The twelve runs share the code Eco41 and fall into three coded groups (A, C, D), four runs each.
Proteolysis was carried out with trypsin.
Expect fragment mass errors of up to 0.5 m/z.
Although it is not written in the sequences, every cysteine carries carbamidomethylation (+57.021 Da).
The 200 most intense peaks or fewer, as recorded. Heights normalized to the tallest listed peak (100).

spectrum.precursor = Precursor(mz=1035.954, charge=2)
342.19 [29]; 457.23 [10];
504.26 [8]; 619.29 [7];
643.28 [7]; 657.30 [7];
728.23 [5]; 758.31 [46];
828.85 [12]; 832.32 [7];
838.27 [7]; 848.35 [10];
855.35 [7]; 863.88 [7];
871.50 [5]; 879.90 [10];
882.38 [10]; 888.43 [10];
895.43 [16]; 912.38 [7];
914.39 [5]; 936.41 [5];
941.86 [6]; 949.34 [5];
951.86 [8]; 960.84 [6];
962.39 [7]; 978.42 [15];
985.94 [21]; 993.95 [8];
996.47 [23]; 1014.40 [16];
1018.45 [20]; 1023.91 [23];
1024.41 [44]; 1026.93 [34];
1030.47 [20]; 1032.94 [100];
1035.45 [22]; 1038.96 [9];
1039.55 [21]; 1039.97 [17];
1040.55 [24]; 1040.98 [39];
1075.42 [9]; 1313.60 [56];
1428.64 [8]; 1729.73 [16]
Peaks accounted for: 342.19 -> b2; 457.23 -> b3; 504.26 -> y4; 619.29 -> y5; 643.28 -> b5; 657.30 -> y11 2+; 758.31 -> b6; 838.27 -> b7-NH3; 855.35 -> b7; 895.43 -> y7; 912.38 -> b8; 978.42 -> y8-H2O; 996.47 -> y8; 1026.93 -> parent-H2O 2+; 1075.42 -> b9; 1313.60 -> y11; 1428.64 -> y12; 1729.73 -> y15
Sequence: LK[Succinyl]DGEDPGYTLYDLSER (confidence 0.85)
Intensity explained: 38%; Observed mass: 2069.893 Da